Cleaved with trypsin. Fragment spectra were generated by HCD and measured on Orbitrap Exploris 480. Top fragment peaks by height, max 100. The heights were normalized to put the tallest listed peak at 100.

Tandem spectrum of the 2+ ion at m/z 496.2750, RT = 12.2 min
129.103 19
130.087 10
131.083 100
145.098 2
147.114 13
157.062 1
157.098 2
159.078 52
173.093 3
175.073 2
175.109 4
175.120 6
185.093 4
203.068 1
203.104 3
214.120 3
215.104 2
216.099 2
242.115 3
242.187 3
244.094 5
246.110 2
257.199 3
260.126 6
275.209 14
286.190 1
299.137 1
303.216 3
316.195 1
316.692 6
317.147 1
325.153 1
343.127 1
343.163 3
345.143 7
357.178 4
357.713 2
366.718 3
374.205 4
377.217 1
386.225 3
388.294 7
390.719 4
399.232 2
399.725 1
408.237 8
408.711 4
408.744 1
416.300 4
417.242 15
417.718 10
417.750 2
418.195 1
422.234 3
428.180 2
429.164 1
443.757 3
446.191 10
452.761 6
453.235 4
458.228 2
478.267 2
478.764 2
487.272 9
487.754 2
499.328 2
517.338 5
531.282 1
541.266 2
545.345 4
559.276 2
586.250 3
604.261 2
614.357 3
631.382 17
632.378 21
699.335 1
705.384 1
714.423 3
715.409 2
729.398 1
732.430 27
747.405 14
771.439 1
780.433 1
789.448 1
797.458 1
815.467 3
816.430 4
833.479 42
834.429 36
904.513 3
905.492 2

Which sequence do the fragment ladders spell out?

With m/z 496.2750 and charge 2+, the precursor has a neutral mass of 990.535 Da.

y ions: C-terminus first, starting mass water plus a proton (19.018):
y1 147.114: +128.096 = K
y2 275.209: +128.095 = K
y3 388.294: +113.085 = L/I
y4 517.338: +129.044 = E
y5 631.382: +114.044 = N
y6 732.430: +101.048 = T
y7 833.479: +101.049 = T
y8 904.513: +71.034 = A
Taking the last y ion from MH+ leaves 87.03 = S

b ladder, read from the N-terminal end, beginning with a proton (1.007):
b2 159.078: +158.071 = perhaps A + S, or G + T (order unknown)
b3 260.126: +101.048 = T
b? 604.261: +344.135 = residues left unassigned
Interval from the last b ion to the full peptide (MH+ less H2O): 369.27 = residues left unassigned

Match: SATTNEIKK, calculated mass 990.535 Da. The ladders do not distinguish L from I.

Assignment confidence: confident, 99%
Annotated peaks: 129.103 -> y(1)-H2O, 130.087 -> y(1)-NH3, 131.083 -> a(2), 145.098 -> internal AT-CO, 147.114 -> y(1), 159.078 -> b(2), 173.093 -> internal AT, 175.109 -> internal TT-CO, 185.093 -> internal TT-H2O, 203.104 -> internal TT, 216.099 -> internal TN, 242.115 -> b(3)-H2O, 242.187 -> internal IK, 244.094 -> internal NE, 257.199 -> y(2)-H2O, 260.126 -> b(3), 275.209 -> y(2), 299.137 -> internal TTN-H2O, 316.195 -> y(5)^2, 317.147 -> internal TTN, 343.163 -> b(4)-H2O, 345.143 -> internal TNE, 357.178 -> internal NEI, 357.713 -> y(6)-H2O^2, 366.718 -> y(6)^2, 388.294 -> y(3), 408.237 -> y(7)-H2O^2, 417.242 -> y(7)^2, 443.757 -> y(8)-H2O^2, 446.191 -> internal TTNE, 452.761 -> y(8)^2, 458.228 -> internal TNEI, 487.272 -> p-H2O^2, 499.328 -> y(4)-H2O, 517.338 -> y(4), 586.250 -> b(6)-H2O, 604.261 -> b(6), 614.357 -> y(5)-NH3, 631.382 -> y(5), 699.335 -> b(7)-H2O, 714.423 -> y(6)-H2O, 715.409 -> y(6)-NH3, 732.430 -> y(6), 815.467 -> y(7)-H2O, 833.479 -> y(7), 904.513 -> y(8)